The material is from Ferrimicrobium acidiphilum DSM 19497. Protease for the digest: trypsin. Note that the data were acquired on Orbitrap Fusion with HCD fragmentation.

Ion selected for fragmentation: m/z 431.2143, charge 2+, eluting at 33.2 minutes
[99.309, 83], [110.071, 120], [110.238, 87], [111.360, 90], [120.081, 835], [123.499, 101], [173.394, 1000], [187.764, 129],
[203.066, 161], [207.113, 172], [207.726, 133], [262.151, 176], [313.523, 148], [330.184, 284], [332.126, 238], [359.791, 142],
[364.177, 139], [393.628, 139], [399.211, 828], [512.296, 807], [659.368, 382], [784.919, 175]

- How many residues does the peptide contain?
  Number of residues: 7.

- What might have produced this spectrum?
  DSFLHSR (firm, 98%)

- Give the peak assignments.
  110.07 is imm. H | 120.08 is imm. F | 203.07 is b2 | 262.15 is y2 | 330.18 is y5++ | 332.13 is b3-H2O | 399.21 is y3 | 512.30 is y4 | 659.37 is y5

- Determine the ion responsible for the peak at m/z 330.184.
  m/z 330.184 is assigned as y5++, that is, the last 5 residues (FLHSR), charge 2+.

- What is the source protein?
  Cytochrome c oxidase caa3 assembly factor (FEAC_03470, A0A0D8FXM7), residues 118 to 124.

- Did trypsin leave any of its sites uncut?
  The peptide contains none.